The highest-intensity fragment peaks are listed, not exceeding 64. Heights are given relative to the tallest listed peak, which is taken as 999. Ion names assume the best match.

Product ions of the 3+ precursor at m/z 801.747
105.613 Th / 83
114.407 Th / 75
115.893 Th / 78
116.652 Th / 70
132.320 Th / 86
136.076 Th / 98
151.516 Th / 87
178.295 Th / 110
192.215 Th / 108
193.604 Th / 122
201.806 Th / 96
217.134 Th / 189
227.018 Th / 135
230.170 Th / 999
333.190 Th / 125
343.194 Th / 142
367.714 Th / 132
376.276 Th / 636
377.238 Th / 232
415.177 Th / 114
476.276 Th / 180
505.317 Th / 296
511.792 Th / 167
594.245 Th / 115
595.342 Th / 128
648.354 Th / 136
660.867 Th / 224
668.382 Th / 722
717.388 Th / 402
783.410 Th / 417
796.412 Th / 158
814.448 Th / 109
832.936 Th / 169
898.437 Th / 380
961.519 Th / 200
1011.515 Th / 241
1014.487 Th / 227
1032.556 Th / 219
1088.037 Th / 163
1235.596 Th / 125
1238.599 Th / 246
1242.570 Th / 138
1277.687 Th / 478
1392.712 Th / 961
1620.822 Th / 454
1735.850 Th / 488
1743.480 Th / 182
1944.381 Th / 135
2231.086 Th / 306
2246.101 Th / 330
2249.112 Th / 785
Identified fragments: intact tag (230.170), b10 (1392.712), y3 (668.382), y1 (376.276), b13 (1735.850), b9 (1277.687), b12 (1620.822), y4 (783.410), b4-17 (717.388), y5 (898.437), y2 (505.317), y6 (1011.515), b1 (377.238), b15^2 (1014.487), b7-17 (1032.556), b6-17 (961.519), b4^2 (367.714), b5-17 (814.448), immonium Y (136.076)
Possible identities:
1. (+229.16)-FSNRPFALDDLDDYEK(+229.16) - 0.99
Modifications: a TMT 6/10/11-plex tag on the N-terminus and a TMT 6/10/11-plex tag on K16; Molecular formula: C103[13C]8H165N23[15N]2O34; Monoisotopic mass: 2402.2160 Da; Bonds covered: 9 of 15

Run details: The sample material stems from Canis lupus familiaris. Sample details: strain: MDCK-II. Proteins were subjected to digestion with trypsin. Acquired on Orbitrap Fusion Lumos.